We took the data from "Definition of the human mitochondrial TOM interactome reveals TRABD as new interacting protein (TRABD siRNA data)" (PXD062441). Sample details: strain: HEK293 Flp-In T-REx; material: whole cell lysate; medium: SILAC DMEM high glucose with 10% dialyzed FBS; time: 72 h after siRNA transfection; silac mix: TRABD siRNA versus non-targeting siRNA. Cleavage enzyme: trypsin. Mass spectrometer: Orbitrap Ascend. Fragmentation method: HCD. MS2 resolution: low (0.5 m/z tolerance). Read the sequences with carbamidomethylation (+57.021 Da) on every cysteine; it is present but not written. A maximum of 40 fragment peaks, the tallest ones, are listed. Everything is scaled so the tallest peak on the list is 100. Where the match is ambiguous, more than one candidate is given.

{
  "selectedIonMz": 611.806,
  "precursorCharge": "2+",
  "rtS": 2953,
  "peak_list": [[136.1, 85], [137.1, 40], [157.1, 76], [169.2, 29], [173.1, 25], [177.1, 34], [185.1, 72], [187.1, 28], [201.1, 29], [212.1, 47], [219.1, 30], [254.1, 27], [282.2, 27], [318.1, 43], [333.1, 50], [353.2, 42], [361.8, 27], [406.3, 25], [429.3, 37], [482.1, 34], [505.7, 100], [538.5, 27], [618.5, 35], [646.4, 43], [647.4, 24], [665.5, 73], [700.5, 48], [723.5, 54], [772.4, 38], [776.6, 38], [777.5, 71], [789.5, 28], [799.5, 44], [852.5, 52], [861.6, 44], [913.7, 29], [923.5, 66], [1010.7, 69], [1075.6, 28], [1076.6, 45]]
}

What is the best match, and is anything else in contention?
EGLAELYEYK(+8.01)
Probability correct: 99%

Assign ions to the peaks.
immonium Y = 136.1, b_2-H2O = 169.2, b_2 = 187.1, b_3-H2O = 282.2, y_2 = 318.1, b_4-H2O = 353.2, y_9-H2O++ = 538.5, y_5 = 723.5, b_7 = 776.6, y_6 = 852.5, y_7 = 923.5, y_9-H2O = 1075.6